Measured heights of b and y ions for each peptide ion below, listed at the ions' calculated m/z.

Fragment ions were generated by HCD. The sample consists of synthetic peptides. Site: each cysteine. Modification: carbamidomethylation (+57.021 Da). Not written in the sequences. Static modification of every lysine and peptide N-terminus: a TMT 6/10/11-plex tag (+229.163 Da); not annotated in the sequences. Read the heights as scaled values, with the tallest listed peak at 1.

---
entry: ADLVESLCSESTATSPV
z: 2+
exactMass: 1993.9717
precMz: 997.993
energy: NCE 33
mz: [215.139,301.207,302.171,416.234,529.318,628.387,757.429,844.461,957.545,1117.576,1204.608,1333.651,1420.683,1521.730,1592.768,1693.815,1780.847]
relInt: [1.00,0.02,0.20,0.11,0.09,0.23,0.29,0.27,0.34,0.22,0.07,0.16,0.06,0.03,0.04,0.02,0.01]
annotation: ["y2","b1","y3","b2","b3","b4","b5","b6","b7","b8","b9","b10","b11","b12","b13","b14","b15"]

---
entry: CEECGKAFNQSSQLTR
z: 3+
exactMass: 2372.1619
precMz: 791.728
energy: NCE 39
mz: [175.119,276.167,389.251,390.201,517.309,519.243,604.341,611.802,647.320,648.286,691.373,720.854,777.876,783.433,808.317,819.432,841.905,863.449,885.421,927.970,928.937,933.475,992.491,992.966,1080.543,1100.032,1151.580]
relInt: [1.00,0.14,0.09,0.27,0.09,0.36,0.18,0.55,0.64,0.27,0.23,0.41,0.41,0.18,0.14,0.18,0.32,0.18,0.18,0.18,0.18,0.32,0.23,0.36,0.18,0.27,0.23]
annotation: ["y1","y2","y3","b1","y4","b2","y5","b6 2+","b7 2+","b3","y6","b8 2+","b9 2+","y12 2+","b4","y7","b10 2+","y13 2+","b11 2+","y14 2+","b12 2+","y8","y15 2+","b13 2+","y9","b15 2+","y10"]

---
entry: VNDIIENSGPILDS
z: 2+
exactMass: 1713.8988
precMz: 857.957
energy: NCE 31
mz: [221.077,329.239,334.161,443.282,544.298,558.308,601.319,671.393,688.351,784.477,913.519,1027.562,1114.594,1171.616,1268.668,1381.752]
relInt: [0.06,0.06,0.11,0.04,0.24,0.43,0.10,0.62,0.04,0.92,0.65,0.39,0.39,1.00,0.02,0.13]
annotation: ["y2","b1","y3","b2","y5","b3","y6","b4","y7","b5","b6","b7","b8","b9","b10","b11"]

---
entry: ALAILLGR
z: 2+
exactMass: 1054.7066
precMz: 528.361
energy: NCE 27
mz: [175.119,232.140,301.207,345.224,414.291,458.309,485.328,571.393,598.413,642.430,711.497,755.514,824.581,881.602]
relInt: [1.00,0.20,0.76,0.16,0.37,0.18,0.40,0.17,0.62,0.31,0.77,0.39,0.42,0.25]
annotation: ["y1","y2","b1","y3","b2","y4","b3","y5","b4","y6","b5","y7","b6","b7"]